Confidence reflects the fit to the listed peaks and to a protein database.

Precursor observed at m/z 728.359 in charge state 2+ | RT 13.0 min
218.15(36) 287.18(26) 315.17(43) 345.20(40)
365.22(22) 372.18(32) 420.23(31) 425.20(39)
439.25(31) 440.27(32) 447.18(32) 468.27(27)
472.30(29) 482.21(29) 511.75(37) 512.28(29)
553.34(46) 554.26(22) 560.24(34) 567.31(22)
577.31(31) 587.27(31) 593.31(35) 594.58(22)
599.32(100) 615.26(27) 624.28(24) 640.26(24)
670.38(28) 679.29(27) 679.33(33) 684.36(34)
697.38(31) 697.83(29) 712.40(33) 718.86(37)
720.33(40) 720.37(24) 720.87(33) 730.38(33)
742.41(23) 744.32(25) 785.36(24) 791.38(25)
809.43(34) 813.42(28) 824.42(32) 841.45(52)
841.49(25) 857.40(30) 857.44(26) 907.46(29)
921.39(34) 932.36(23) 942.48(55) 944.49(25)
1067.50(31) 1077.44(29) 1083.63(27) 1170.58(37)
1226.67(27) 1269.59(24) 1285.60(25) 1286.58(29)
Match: (+57.02)-LDNNTELSFFAK
ID confidence: 0.80
Precursor neutral mass: 1454.703 Da
Fragment ions: 218.15: y2 +AK, 365.22: y3 +F, 512.28: y4 +F, 599.32: y5 +S, 712.40: y6 +L, 841.45: y7 +E, 942.48: y8 +T, 1170.58: y10 +NN, 1285.60: y11 +D, 615.26: b5, 744.32: b6 +E, 857.40: b7 +L, 824.42: y7-NH3, 372.18: a3

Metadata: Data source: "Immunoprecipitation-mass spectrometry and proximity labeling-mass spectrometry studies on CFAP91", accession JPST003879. Sample origin: Mus musculus. Recorded for this sample: method: nanoLC-MS/MS, timsTOF Pro. The enzyme used for digestion was trypsin.